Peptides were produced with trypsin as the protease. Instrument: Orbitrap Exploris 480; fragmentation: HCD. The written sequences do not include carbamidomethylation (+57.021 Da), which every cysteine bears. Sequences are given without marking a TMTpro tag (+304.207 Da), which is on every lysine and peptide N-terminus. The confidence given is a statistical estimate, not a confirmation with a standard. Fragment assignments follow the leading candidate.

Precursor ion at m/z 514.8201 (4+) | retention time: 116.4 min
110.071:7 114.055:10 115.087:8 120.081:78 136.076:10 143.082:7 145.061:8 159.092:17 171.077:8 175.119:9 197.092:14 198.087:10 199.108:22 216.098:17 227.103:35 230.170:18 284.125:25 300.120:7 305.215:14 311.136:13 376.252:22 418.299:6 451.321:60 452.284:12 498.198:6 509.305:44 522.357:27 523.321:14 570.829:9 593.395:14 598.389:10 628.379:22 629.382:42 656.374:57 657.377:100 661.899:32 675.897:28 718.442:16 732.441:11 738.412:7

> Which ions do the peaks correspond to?
120.08 = imm F | 305.22 = intact tag | 376.25 = b1 | 451.32 = y1 | 522.36 = y2 | 523.32 = b2 | 570.83 = b7^2 | 593.40 = y3 | 675.90 = b9^2 | 732.44 = b10^2 | 738.41 = b4

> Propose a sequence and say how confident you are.
AFSQFVRPLIAAK
Reliability: 0.99

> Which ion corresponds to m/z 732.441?
The ion b10^2 accounts for m/z 732.441: the first 10 residues (AFSQFVRPLI), charge 2+.

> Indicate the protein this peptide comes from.
Chromodomain-helicase-DNA-binding protein 4 (CHD4, Q14839), residues 180 to 192.

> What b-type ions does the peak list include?
b1, b2, b4, b7, b9 and b10.

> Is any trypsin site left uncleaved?
No site was missed.